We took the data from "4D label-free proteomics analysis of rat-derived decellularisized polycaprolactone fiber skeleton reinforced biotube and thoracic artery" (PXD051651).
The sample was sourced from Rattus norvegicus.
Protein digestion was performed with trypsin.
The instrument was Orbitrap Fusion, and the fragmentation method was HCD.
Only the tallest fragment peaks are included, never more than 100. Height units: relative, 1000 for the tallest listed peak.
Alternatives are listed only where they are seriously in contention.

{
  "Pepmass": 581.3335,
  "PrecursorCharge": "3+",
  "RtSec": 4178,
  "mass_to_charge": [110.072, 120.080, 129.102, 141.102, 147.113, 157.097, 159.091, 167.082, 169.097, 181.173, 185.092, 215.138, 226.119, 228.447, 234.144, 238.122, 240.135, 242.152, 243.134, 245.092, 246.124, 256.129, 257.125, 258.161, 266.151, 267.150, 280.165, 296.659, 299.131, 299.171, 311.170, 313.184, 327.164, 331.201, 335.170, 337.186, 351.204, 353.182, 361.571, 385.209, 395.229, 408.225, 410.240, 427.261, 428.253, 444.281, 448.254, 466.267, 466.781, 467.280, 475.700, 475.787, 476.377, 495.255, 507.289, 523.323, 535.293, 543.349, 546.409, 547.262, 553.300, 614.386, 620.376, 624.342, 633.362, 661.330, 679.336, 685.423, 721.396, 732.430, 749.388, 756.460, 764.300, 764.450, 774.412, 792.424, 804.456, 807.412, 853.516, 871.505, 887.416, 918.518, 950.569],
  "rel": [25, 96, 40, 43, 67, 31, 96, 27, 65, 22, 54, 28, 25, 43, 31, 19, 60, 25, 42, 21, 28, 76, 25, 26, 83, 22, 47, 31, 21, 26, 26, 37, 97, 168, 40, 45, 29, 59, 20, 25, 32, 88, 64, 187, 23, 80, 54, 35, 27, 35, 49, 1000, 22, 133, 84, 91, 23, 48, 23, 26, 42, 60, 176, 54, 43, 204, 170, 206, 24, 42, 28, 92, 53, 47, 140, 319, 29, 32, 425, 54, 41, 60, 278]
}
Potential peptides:
1) SPAAPAPSLPPAAAVLPSK [99%]
Modified residues: none
Chemical formula: C80H132N20O23
Monoisotopic mass: 1740.9774 Da
Precursor error: +0.7 ppm
Share of listed intensity explained: 74%
Cleavages seen: 15 of 18
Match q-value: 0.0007
From protein: Reticulon-4 (Rtn4, Q9JK11)
Organism: Rattus norvegicus
Observed mass: 1740.979 Da
Residues the ladder does not order: S1-P2, P5-A6, P7-S8
Ions assigned:
475.787,y10²⁺
853.516,y9
792.424,b9
950.569,y10
685.423,y7
661.330,b8-H2O
427.261,y9²⁺
679.336,b8
331.201,y3
774.412,b9-H2O
495.255,b6
327.164,b4
756.460,y8
523.323,y11-H2O²⁺
408.225,internal-PAAPA
507.289,internal-PPAAAV
266.151,internal-PAP
444.281,y4
256.129,b3
147.113,y1
169.097,internal-PA
410.240,internal-PAAAV
614.386,y6
240.135,internal-PAA
353.182,internal-PAPS
185.092,b2
543.349,y5
337.186,internal-PAAP
141.102,internal-PA-CO
129.102,y1-H2O
313.184,y3-H2O
466.267,internal-PAPSL
395.229,internal-PSLP
157.097,a2
234.144,y2
466.781,y10-H2O²⁺
167.082,b2-H2O
311.170,internal-AAPA
299.171,a4
242.152,internal-AAV
238.122,b3-H2O